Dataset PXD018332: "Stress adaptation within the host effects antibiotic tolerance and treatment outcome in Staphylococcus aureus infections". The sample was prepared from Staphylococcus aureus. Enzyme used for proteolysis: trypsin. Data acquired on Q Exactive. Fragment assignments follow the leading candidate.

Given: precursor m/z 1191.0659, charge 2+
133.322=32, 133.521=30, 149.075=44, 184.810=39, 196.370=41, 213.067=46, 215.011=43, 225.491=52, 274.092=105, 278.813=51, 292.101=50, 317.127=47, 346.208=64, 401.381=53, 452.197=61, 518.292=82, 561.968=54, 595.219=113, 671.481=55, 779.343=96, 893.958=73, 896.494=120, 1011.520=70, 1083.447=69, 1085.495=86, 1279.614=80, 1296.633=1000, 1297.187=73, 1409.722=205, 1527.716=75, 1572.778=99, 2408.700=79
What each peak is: y(3) at 346.208; y(5) at 518.292; y(9) at 896.494; y(10) at 1011.520; y(13) at 1296.633; y(14) at 1409.722; y(15) at 1572.778; y(17)^2+ at 893.958; b(3) at 317.127; b(5) at 595.219; b(9) at 1085.495; y(13)-17 at 1279.614
Candidate sequences: {"MQGYDTLYLPGMDHAGIATQAK": 0.90}
Modified residues: none | Formula: C104H161N27O33S2 | Monoisotopic mass: 2380.1192 Da | Precursor error: -0.8 ppm | Explained intensity: 64% | Bonds covered: 9 of 21 | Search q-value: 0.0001 | Observed mass: 2380.117 Da